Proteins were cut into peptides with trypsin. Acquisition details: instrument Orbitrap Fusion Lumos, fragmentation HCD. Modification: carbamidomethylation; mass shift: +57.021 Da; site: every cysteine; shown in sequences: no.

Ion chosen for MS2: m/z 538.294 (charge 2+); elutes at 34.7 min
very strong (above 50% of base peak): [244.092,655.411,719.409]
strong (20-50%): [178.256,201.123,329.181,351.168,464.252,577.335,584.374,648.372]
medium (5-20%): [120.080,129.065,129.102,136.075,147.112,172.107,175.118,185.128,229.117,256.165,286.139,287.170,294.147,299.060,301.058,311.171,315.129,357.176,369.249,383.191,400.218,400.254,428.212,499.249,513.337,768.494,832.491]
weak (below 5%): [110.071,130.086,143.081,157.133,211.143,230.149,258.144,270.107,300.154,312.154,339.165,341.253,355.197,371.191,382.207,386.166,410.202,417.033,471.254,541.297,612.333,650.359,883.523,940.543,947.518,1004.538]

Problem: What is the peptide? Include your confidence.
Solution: AGDIAALIGM[Oxidation]K
Posterior probability: 0.99

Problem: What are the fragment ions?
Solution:
b3 244.092
y7 719.409
y7-CH4SO 655.411
y6 648.372
y3 351.168
a4 329.181
y6-CH4SO 584.374
DI-CO internal 201.123
y4 464.252
y5 577.335
y3-CH4SO 287.170
y4-CH4SO 400.254
b2 129.065
b4 357.176
y5-CH4SO 513.337
IAA internal 256.165
b5 428.212
y1-H2O 129.102
y8 832.491
y2 294.147
b6 499.249
y8-CH4SO 768.494
y1 147.112
IA internal 185.128
a5 400.218
DI internal 229.117
GDI internal 286.139
IAAL internal 369.249
y10 1004.538
IA-CO internal 157.133
y9 947.518
DIA internal 300.154
b7 612.333
AA internal 143.081
y9-CH4SO 883.523
y1-NH3 130.086
DIAA internal 371.191
b5-H2O 410.202
a6 471.254
b4-H2O 339.165
y10-CH4SO 940.543
y2-CH4SO 230.149

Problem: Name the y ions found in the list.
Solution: y1, y2, y3, y4, y5, y6, y7, y8, y9 and y10.

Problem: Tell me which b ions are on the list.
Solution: b2, b3, b4, b5, b6 and b7.

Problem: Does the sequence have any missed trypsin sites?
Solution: No.